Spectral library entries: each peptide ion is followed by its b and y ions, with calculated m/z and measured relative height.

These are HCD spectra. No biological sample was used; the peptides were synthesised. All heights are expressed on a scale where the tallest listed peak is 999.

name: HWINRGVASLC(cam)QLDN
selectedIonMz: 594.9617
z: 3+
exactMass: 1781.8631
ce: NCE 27
mz: [133.061, 248.088, 324.146, 361.172, 467.754, 489.230, 511.270, 567.812, 647.827, 649.261, 711.857, 768.399, 825.912, 863.464, 934.501, 1134.617, 1294.647]
rel: [500, 365, 144, 68, 78, 31, 257, 370, 482, 17, 999, 305, 598, 57, 29, 28, 28]
annotation: ["y1", "y2", "b2", "y3", "b8^2", "y4", "b9^2", "b10^2", "b11^2", "y5", "b12^2", "b13^2", "b14^2", "b7", "b8", "b10", "b11"]

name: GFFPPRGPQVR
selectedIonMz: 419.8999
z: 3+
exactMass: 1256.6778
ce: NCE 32
mz: [175.119, 205.097, 356.714, 405.241, 453.767, 499.299, 527.301, 556.320, 809.474]
rel: [218, 81, 40, 390, 999, 17, 598, 86, 18]
annotation: ["y1", "b2", "y6^2", "y7^2", "y8^2", "y4", "y9^2", "y5", "y7"]

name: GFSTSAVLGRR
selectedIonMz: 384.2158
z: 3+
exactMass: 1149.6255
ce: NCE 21
mz: [175.119, 205.097, 251.166, 292.129, 300.701, 336.219, 379.735, 388.242, 430.259, 473.775, 501.326, 547.309, 600.394, 671.431, 758.463]
rel: [9, 52, 2, 10, 4, 12, 59, 5, 110, 999, 5, 3, 2, 2, 1]
annotation: ["y1", "b2", "y4^2", "b3", "y5^2", "y6^2", "y7^2", "y3", "y8^2", "y9^2", "y4", "y10^2", "y5", "y6", "y7"]

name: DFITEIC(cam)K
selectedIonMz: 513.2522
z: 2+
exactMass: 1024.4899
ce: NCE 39
mz: [147.113, 263.103, 307.143, 376.187, 420.228, 477.234, 549.270, 606.277, 650.318, 763.402]
rel: [176, 343, 999, 21, 329, 11, 137, 11, 496, 206]
annotation: ["y1", "b2", "y2", "b3", "y3", "b4", "y4", "b5", "y5", "y6"]

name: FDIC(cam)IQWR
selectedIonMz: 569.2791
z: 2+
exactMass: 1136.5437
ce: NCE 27
mz: [175.119, 263.103, 361.198, 376.187, 381.689, 438.231, 489.257, 495.745, 536.217, 602.341, 649.301, 762.372, 875.456, 990.483]
rel: [82, 441, 189, 88, 68, 348, 340, 11, 95, 491, 17, 999, 513, 321]
annotation: ["y1", "b2", "y2", "b3", "y5^2", "y6^2", "y3", "y7^2", "b4", "y4", "b5", "y5", "y6", "y7"]

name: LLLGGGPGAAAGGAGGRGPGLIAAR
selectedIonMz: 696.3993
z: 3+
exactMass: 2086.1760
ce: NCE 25
mz: [175.119, 227.175, 340.259, 397.281, 454.302, 511.324, 512.804, 548.323, 576.833, 605.344, 640.863, 676.381, 711.900, 740.411, 754.457, 772.918, 788.937, 817.448, 845.958, 874.469, 931.011, 987.553]
rel: [26, 658, 107, 44, 23, 57, 14, 7, 14, 111, 115, 240, 63, 59, 7, 21, 459, 215, 304, 999, 580, 21]
annotation: ["y1", "b2", "b3", "b4", "b5", "b6", "y11^2", "y12^2", "y13^2", "y14^2", "y15^2", "y16^2", "y17^2", "y18^2", "y8", "b20^2", "y19^2", "y20^2", "y21^2", "y22^2", "y23^2", "y24^2"]

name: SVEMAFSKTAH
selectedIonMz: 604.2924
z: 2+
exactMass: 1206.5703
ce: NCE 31
mz: [156.077, 187.108, 227.114, 316.150, 328.162, 345.682, 381.201, 446.721, 447.191, 456.257, 491.239, 511.242, 543.289, 560.776, 665.296, 690.357, 752.328, 761.394, 880.423, 892.435, 981.471, 1021.477, 1052.508]
rel: [502, 784, 101, 723, 168, 80, 113, 190, 100, 125, 7, 397, 396, 54, 19, 999, 14, 719, 7, 439, 31, 460, 60]
annotation: ["y1", "b2", "y2", "b3", "y3", "y6^2", "y7^2", "y8^2", "b4", "y4", "b9^2", "y9^2", "y5", "y10^2", "b6", "y6", "b7", "y7", "b8", "y8", "b9", "y9", "b10"]

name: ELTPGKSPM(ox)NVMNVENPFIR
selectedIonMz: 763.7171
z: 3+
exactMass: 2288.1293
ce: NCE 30
mz: [175.119, 243.134, 344.182, 498.256, 532.324, 585.795, 646.367, 651.315, 708.336, 740.358, 775.410, 788.884, 874.478, 957.471, 973.485, 988.521, 1119.562, 1332.673]
rel: [219, 584, 295, 101, 298, 88, 429, 107, 178, 83, 920, 247, 364, 138, 838, 999, 949, 101]
annotation: ["y1", "b2", "b3", "b5", "y4", "b11^2", "y5", "b12^2", "b13^2", "y12^2", "y6", "y13^2", "y7", "b9", "y17^2", "y8", "y9", "y11"]

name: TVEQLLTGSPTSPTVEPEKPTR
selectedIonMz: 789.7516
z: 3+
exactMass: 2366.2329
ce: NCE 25
mz: [175.119, 201.123, 330.166, 364.208, 373.219, 428.730, 458.225, 478.264, 501.314, 571.309, 577.314, 620.830, 671.354, 684.393, 719.880, 727.410, 763.396, 785.440, 791.907, 842.431, 856.452, 898.973, 929.494, 955.515, 955.521, 1019.544, 1056.568, 1084.066, 1153.621, 1240.653, 1341.701, 1438.754]
rel: [19, 168, 82, 30, 65, 9, 168, 10, 27, 238, 96, 52, 25, 108, 501, 140, 227, 67, 805, 999, 72, 739, 40, 251, 251, 82, 16, 113, 145, 26, 13, 35]
annotation: ["y1", "b2", "b3", "y6^2", "y3", "y7^2", "b4", "y8^2", "y4", "b5", "y10^2", "y11^2", "y12^2", "b6", "y13^2", "y6", "y14^2", "b7", "y15^2", "y16^2", "y7", "y17^2", "b9", "y18^2", "y8", "y19^2", "y9", "y20^2", "y10", "y11", "y12", "y13"]

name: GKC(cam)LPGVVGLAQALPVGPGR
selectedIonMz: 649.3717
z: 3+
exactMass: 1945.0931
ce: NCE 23
mz: [186.124, 291.672, 329.193, 348.214, 356.694, 386.215, 406.228, 434.739, 447.761, 459.238, 483.280, 485.283, 491.281, 526.800, 568.333, 582.336, 590.829, 626.348, 682.890, 695.420, 712.381, 731.416, 744.438, 766.457, 780.950, 809.461, 811.449, 868.471, 894.516, 965.553, 981.555, 1052.592, 1135.658, 1180.651, 1251.688, 1364.772]
rel: [16, 224, 27, 51, 3, 83, 11, 27, 33, 97, 29, 22, 60, 75, 16, 999, 80, 310, 204, 213, 61, 5, 63, 191, 20, 6, 57, 50, 150, 68, 46, 43, 20, 12, 32, 54]
annotation: ["b2", "y6^2", "y3", "y7^2", "b7^2", "y4", "b8^2", "b9^2", "y9^2", "b4", "y10^2", "y5", "b10^2", "b11^2", "y12^2", "y6", "b12^2", "b13^2", "b14^2", "y7", "b7", "b15^2", "y16^2", "y8", "b16^2", "b17^2", "b8", "b9", "y9", "y10", "b10", "b11", "y12", "b12", "b13", "b14"]

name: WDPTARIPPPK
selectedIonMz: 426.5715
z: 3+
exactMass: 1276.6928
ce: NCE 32
mz: [147.113, 171.113, 219.639, 244.166, 302.114, 341.218, 364.180, 389.750, 420.722, 438.271, 440.274, 469.248, 488.801, 546.314, 551.355, 707.456, 778.493, 879.541]
rel: [167, 79, 18, 333, 127, 577, 13, 39, 56, 398, 116, 49, 999, 190, 41, 27, 100, 146]
annotation: ["y1", "y3^2", "y4^2", "y2", "b2", "y3", "b6^2", "y7^2", "b7^2", "y4", "y8^2", "b8^2", "y9^2", "y10^2", "y5", "y6", "y7", "y8"]

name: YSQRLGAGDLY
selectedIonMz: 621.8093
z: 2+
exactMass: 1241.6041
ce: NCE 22
mz: [182.081, 251.103, 295.165, 379.161, 388.706, 410.192, 467.214, 474.730, 496.762, 531.272, 535.262, 538.251, 540.278, 595.272, 648.346, 705.368, 708.356, 776.405, 833.426, 864.457, 948.453, 992.516, 1061.537, 1079.548]
rel: [569, 113, 301, 18, 12, 26, 46, 709, 61, 861, 107, 47, 66, 99, 203, 132, 79, 227, 98, 108, 999, 152, 659, 127]
annotation: ["y1", "b2", "y2", "b3", "b7^2", "y3", "y4", "b9^2", "y9^2", "b10^2", "b4", "y5", "y10^2", "y6", "b5", "b6", "y7", "b7", "b8", "y8", "b9", "y9", "b10", "y10"]

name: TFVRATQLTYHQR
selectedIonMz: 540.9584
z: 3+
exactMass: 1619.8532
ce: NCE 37
mz: [175.119, 220.622, 249.123, 303.178, 409.219, 440.236, 504.293, 603.300, 637.342, 676.378, 686.876, 704.347, 760.410, 804.436, 817.432, 917.520]
rel: [999, 115, 200, 284, 81, 495, 77, 603, 61, 224, 376, 659, 214, 543, 269, 119]
annotation: ["y1", "y3^2", "b2", "y2", "y6^2", "y3", "b4", "y4", "y10^2", "b6", "y11^2", "y5", "y12^2", "b7", "y6", "b8"]

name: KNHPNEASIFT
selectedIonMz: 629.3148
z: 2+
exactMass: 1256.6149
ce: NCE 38
mz: [120.066, 243.145, 267.134, 296.154, 360.675, 380.204, 396.193, 439.709, 496.251, 565.267, 591.300, 720.342, 791.379, 878.411, 878.425, 991.496, 1129.527, 1138.564]
rel: [425, 151, 999, 39, 161, 710, 258, 410, 54, 15, 73, 110, 170, 520, 520, 284, 14, 21]
annotation: ["y1", "b2", "y2", "b5^2", "b6^2", "b3", "b7^2", "b8^2", "b9^2", "y10^2", "b5", "b6", "b7", "b8", "y8", "b9", "y10", "b10"]